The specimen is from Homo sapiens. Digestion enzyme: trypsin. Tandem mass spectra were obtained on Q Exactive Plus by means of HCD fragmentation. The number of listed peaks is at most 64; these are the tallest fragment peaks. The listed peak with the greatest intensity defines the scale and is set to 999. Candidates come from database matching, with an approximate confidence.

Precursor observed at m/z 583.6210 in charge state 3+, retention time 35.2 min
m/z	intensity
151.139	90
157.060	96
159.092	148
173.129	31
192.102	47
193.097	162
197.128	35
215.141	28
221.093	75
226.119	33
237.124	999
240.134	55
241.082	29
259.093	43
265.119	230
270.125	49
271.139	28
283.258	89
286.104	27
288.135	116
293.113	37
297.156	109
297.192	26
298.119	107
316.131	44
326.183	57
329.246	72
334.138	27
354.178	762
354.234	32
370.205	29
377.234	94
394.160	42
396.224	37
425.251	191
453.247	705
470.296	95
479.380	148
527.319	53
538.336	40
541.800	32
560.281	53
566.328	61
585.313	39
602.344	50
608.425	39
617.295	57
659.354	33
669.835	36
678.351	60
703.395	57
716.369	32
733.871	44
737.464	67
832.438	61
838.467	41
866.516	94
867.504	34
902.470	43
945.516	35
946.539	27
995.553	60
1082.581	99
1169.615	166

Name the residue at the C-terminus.
Lysine, K.

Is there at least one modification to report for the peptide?
Yes, the peptide carries a SILAC label on K13 and a SILAC label on K14.

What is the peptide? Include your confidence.
TYEWSSEEEEPVK(+4)K(+4) (99%)

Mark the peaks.
237.124 a2
265.119 b2
425.251 y7-17(2+)
1169.615 y10
159.092 imm. W
479.380 y4
288.135 internal EW-28
298.119 internal EW-18
1082.581 y9
866.516 y7
151.139 y1
283.258 y2
737.464 y6
995.553 y8
678.351 y11(2+)
316.131 internal EW
733.871 y12-18(2+)
259.093 internal EE
394.160 b3
585.313 y10(2+)
608.425 y5
293.113 internal YE
669.835 y11-17(2+)
197.128 internal PV
541.800 y9(2+)
241.082 internal EE-18

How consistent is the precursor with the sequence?
Taking 583.6204 as the calculated m/z, the error equals +1.1 ppm.

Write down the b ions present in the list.
b2 and b3.